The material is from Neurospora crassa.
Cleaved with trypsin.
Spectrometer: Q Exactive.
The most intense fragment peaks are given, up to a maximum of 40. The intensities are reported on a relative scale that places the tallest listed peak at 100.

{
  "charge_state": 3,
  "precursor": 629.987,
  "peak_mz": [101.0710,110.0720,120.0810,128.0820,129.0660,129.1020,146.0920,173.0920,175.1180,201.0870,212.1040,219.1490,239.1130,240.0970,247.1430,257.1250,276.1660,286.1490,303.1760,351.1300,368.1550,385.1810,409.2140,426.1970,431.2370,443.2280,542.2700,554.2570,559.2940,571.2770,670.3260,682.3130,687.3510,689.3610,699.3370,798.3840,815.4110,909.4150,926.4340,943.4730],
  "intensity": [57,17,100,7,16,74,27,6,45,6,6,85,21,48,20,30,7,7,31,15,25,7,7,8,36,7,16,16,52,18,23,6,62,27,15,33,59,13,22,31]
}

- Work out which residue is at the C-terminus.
  It is arginine (R).

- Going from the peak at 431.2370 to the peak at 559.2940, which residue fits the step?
  The difference is 128.0570, which corresponds to glutamine (Q), residue mass 128.0586.

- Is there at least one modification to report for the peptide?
  Negative.

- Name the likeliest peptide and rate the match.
  FVKGEQQQQQQQQQR, probability 99%

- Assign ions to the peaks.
  Imm-F (120.0810) | a2 (219.1490) | y5 (687.3510) | y6 (815.4110) | Imm-Q (101.0710) | y4 (559.2940) | y1 (175.1180) | y3 (431.2370) | y6-NH3 (798.3840) | y2 (303.1760) | y7 (943.4730) | int(QQ) (257.1250) | b6 (689.3610) | y5-NH3 (670.3260) | y7-NH3 (926.4340) | b2 (247.1430) | y4-NH3 (542.2700) | b7++ (409.2140) | int(QQQ) (385.1810) | int(KGEQ) (443.2280) | y2-NH3 (286.1490)

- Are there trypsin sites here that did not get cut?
  The count is 1, after K3.

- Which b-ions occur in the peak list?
  b2, b6 and b7.

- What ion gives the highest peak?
  Peak m/z 120.0810 -> Imm-F: the immonium ion of phenylalanine.

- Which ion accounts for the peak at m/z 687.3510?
  m/z 687.3510 is identified as y5, representing the last 5 residues (QQQQR), charge 1+.